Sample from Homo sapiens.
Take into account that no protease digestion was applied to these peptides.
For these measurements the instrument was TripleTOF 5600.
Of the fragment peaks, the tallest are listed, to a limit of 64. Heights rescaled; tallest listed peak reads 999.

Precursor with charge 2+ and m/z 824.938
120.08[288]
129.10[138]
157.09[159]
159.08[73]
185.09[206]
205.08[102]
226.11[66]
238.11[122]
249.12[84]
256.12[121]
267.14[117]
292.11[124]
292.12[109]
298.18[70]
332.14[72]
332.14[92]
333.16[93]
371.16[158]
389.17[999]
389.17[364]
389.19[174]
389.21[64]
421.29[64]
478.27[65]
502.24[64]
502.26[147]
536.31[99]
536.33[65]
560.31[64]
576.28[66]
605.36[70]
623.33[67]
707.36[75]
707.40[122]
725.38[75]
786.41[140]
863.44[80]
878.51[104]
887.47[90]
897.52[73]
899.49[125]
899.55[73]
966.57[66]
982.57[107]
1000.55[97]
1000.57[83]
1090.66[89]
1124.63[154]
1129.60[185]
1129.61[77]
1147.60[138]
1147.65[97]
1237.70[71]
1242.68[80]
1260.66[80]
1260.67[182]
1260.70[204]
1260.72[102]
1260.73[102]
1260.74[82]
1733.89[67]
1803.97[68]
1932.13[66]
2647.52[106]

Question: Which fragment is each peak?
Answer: y2 = 205.08, y3 = 292.11, y4 = 389.17, y5 = 502.26, y8 = 863.44, b4 = 536.33, b5 = 623.33, b6 = 786.41, b7 = 899.49, b8 = 1000.55, b9 = 1147.60, b10 = 1260.70, y4-H2O = 371.16, b5-H2O = 605.36, b8-H2O = 982.57, b9-H2O = 1129.61, b10-H2O = 1242.68, a2 = 267.14, int. PS-CO = 157.09, int. PS = 185.09, int. PSA-H2O = 238.11, int. TF = 249.12, int. PSA = 256.12, int. LPS = 298.18, immonium F = 120.08

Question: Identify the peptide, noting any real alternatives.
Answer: FFKISYLTFLPSAD
ID confidence: firm, 99%

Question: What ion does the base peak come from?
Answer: m/z 389.17 = y4; the last 4 residues (PSAD), charge 1+.

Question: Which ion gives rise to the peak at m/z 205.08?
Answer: At m/z 205.08: y2, corresponding to the last 2 residues (AD), charge 1+.